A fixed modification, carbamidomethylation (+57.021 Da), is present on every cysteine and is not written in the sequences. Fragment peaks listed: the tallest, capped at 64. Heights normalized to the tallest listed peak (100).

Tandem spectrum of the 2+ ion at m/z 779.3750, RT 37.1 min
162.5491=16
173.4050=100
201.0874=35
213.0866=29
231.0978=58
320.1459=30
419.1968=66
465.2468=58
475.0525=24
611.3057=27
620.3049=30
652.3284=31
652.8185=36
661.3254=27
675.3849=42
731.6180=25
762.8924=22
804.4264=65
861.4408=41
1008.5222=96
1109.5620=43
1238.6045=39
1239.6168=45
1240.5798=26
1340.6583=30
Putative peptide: VHIDPLEGFTETEA
Confidence: firm
Could also be: none close
Modifications: none | Calculated monoisotopic mass: 1556.7359 Da | Precursor mass error: -0.3 ppm | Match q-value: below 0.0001 | Source protein: Succinate--CoA ligase [ADP-forming] subunit beta (sucC, A0A0D8FTE7) | Location: 139-152 | Peptide ends: one end was not made by the enzyme | Order not shown by the fragments: V1-D4, P5-L6, T12-A14
Peak assignments:
mz,ion
201.0874,y2-H2O
213.0866,int. DP
231.0978,int. TE
320.1459,y3
465.2468,b4
661.3254,b12-H2O(2+)
675.3849,b6
804.4264,b7
861.4408,b8
1008.5222,b9
1109.5620,b10
1238.6045,b11
1239.6168,b11 isotope

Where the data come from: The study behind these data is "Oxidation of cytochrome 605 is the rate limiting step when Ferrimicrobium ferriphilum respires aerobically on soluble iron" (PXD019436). Biological source: Ferrimicrobium acidiphilum DSM 19497. Conditions of this sample: strain: DSM 19497; material: cells. Enzyme used for proteolysis: trypsin. The peptide ions were fragmented by HCD; the mass spectrometer was Orbitrap Fusion.